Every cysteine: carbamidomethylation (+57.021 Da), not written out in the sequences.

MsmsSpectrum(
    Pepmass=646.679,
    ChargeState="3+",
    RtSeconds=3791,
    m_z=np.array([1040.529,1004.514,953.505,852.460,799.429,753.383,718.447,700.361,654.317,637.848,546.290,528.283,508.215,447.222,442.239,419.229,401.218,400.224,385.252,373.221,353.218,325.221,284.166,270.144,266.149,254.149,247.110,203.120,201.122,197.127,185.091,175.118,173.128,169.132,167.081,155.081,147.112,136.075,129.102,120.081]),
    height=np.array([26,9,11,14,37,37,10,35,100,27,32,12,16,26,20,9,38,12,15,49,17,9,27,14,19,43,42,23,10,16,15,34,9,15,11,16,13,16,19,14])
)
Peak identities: 129.10 y(1)-H2O | 136.08 imm Y | 147.11 y(1) | 155.08 int PG | 167.08 b(2)-H2O | 169.13 int VP-CO | 173.13 int TV-CO | 185.09 b(2) | 197.13 int VP | 201.12 int TV | 254.15 int VPG | 266.15 b(3)-H2O | 284.17 y(2) | 353.22 int VPGV | 419.23 a(4) | 442.24 y(4) | 447.22 b(4) | 508.22 int PDSAH | 528.28 b(5)-H2O | 546.29 b(5) | 654.32 y(6) | 700.36 b(7) | 753.38 y(7) | 799.43 b(8) | 852.46 y(8) | 953.51 y(9) | 1040.53 y(10)
Best match: PSVYVPGVVSTVVPDSAHK [99%]
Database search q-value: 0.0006 | Cleavage: one end was not made by the enzyme | Stretches of unproven order: P1-S2, V3-Y4, P6-G7, P14-D15, S16-A17

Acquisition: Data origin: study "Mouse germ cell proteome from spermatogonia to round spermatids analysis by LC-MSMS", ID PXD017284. Material from Mus musculus was analysed. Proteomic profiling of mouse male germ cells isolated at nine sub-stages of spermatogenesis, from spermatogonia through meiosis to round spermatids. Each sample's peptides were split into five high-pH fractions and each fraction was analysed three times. Sample details: material: male germ cells; fraction: fraction 4. Digested with trypsin. Which instrument and fragmentation? Q Exactive HF and HCD.